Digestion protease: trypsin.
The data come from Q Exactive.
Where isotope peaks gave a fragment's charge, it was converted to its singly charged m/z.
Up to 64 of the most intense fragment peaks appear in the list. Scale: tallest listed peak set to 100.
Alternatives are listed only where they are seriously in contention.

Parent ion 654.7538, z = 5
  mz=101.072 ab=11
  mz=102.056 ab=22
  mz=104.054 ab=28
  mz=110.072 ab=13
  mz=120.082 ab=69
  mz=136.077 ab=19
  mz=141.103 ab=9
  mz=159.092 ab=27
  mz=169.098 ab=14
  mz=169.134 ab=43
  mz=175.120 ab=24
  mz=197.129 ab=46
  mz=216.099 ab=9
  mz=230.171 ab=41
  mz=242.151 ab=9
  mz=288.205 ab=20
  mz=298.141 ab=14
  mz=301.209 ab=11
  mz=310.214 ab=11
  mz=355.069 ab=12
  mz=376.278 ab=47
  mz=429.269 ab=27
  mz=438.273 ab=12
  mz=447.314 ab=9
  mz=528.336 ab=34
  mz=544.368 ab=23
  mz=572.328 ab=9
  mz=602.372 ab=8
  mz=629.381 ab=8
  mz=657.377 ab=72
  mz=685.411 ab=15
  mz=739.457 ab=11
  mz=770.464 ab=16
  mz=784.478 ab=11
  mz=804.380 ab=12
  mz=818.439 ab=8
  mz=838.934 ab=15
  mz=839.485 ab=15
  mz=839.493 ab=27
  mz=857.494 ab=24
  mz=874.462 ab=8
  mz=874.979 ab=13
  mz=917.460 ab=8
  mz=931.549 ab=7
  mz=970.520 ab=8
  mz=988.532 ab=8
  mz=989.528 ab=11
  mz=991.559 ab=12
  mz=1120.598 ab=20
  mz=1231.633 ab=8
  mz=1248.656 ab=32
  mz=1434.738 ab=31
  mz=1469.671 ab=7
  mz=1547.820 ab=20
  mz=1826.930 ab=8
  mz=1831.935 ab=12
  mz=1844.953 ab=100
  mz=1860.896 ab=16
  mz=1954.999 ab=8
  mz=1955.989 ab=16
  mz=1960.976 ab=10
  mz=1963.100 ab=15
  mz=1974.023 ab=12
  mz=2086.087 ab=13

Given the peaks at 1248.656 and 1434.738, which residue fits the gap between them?
The peaks are 186.082 apart, matching tryptophan (W) with residue mass 186.079.

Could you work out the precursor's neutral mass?
By the relation M = (m/z − 1.00728) × 5, M is 3268.733 Da.

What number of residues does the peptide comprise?
The peptide has 25 residues.

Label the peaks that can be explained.
- y1 +K(+229.16), 376.28
- y6, 991.56
- y7 +E, 1120.60
- y8 +Q, 1248.66
- y9 +W, 1434.74
- y10 +L, 1547.82
- y11²⁺ +E, 838.93
- y12²⁺ +A, 874.46
- y13 +P, 1844.95
- y15 +IQ, 2086.09
- b1 +(+229.16)-A, 301.21
- b3 +GA, 429.27
- b4 +V, 528.34
- b5 +E, 657.38
- b6 +L, 770.46
- b7 +S, 857.49
- b8 +M, 988.53
- y8-NH3, 1231.63
- y13-H2O, 1826.93
- y14-H2O, 1955.00
- y14-NH3, 1955.99
- b7-H2O, 839.49
- b8-H2O, 970.52
- a5, 629.38
- internal-PA-CO, 141.10
- internal-PA, 169.10
- internal-PV-CO, 169.13
- internal-PV, 197.13
- internal-IQ, 242.15
- internal-PAE, 298.14
- internal-PVI, 310.21
- internal-PVIQ, 438.27
- immonium Q, 101.07
- immonium E, 102.06
- immonium M, 104.05
- immonium W, 159.09
- intact tag, 230.17

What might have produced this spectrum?
1. (+229.16)-AGAVELSMPVIQPAELWQETGRWDK(+229.16), 0.99

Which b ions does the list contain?
b1, b3, b4, b5, b6, b7 and b8.

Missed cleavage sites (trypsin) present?
1 found, after R22.

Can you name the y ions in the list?
y1, y6, y7, y8, y9, y10, y11, y12, y13 and y15.